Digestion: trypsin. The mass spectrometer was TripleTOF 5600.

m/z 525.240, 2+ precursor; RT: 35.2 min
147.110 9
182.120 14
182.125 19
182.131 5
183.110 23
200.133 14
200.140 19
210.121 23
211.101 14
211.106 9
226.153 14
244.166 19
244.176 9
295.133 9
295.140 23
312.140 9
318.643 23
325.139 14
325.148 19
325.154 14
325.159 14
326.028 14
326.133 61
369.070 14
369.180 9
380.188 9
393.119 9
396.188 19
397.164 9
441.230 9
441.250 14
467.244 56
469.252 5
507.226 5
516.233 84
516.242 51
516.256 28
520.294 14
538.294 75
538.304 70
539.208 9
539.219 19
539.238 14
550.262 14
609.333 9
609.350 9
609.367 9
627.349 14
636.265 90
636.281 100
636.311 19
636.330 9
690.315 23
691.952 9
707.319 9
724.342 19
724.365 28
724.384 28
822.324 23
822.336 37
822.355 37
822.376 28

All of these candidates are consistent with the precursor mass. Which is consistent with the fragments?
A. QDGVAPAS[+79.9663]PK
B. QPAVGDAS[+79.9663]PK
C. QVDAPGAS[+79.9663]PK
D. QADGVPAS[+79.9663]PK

QVDAPGAS[+79.9663]PK, listed as C.

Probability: 99%
Matched peaks:
- y6, 636.28
- prec-18^2, 516.23
- y6-98, 538.29
- b3-17, 326.13
- y8, 822.34
- y8-98, 724.37
- b2-18, 210.12
- y6^2, 318.64
- a2, 200.14
- y2, 244.17
- b3-18, 325.15
- b4-18, 396.19
- y5, 539.22
- y2-18, 226.15
- y5-98, 441.25
- b6-18, 550.26
- y1, 147.11
- b2-17, 211.11
- int. PGAS[+79.9663], 393.12
- b4-17, 397.16
- y7-98, 609.33
- y7, 707.32